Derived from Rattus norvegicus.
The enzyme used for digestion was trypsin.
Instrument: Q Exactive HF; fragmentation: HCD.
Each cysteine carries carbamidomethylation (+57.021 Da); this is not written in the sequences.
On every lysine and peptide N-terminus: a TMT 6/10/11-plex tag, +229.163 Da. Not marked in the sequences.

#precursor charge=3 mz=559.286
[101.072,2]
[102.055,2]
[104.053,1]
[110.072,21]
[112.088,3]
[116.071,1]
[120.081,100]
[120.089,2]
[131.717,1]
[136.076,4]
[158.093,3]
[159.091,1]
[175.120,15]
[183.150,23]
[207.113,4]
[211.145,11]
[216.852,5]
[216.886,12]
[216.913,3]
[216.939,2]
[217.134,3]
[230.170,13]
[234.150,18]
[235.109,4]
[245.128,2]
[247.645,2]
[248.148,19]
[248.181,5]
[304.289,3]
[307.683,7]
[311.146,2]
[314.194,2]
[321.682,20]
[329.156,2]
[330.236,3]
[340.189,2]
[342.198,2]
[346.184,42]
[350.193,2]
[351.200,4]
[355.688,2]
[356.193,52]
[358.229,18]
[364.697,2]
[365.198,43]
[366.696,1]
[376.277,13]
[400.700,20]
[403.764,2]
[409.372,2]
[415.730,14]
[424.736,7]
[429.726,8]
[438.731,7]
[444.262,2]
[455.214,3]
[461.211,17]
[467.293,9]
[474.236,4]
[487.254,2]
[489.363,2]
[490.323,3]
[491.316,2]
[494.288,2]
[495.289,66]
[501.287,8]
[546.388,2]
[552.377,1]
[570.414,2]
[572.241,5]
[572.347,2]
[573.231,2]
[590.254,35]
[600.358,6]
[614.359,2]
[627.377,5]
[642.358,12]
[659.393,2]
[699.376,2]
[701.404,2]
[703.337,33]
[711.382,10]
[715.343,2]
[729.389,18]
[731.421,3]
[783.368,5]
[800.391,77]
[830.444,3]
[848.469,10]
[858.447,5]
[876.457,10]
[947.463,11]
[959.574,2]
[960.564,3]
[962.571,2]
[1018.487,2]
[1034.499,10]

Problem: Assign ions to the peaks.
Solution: {"175.120": "y1", "346.184": "y3", "461.211": "y4", "590.254": "y5", "703.337": "y6", "800.391": "y7", "400.700": "y7(2+)", "947.463": "y8", "474.236": "y8(2+)", "1034.499": "y9", "358.229": "b1", "495.289": "b2", "248.148": "b2(2+)", "642.358": "b3", "321.682": "b3(2+)", "729.389": "b4", "365.198": "b4(2+)", "876.457": "b5", "438.731": "b5(2+)", "487.254": "b6(2+)", "158.093": "y1-NH3", "329.156": "y3-NH3", "572.241": "y5-H2O", "573.231": "y5-NH3", "783.368": "y7-NH3", "711.382": "b4-H2O", "356.193": "b4-H2O(2+)", "858.447": "b5-H2O", "429.726": "b5-H2O(2+)", "330.236": "a1", "467.293": "a2", "614.359": "a3", "848.469": "a5", "183.150": "int. PL-CO", "207.113": "int. FS-CO", "211.145": "int. PL", "217.134": "int. FP-CO", "235.109": "int. FS", "245.128": "int. FP", "340.189": "int. PLE", "455.214": "int. PLED", "101.072": "imm. Q", "102.055": "imm. E", "110.072": "imm. H", "112.088": "imm. R-NH3", "120.081": "imm. F", "230.170": "cleaved tag"}

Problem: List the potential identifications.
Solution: QHFSFPLEDGNR [99%]

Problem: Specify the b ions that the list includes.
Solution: b1, b2, b3, b4, b5 and b6.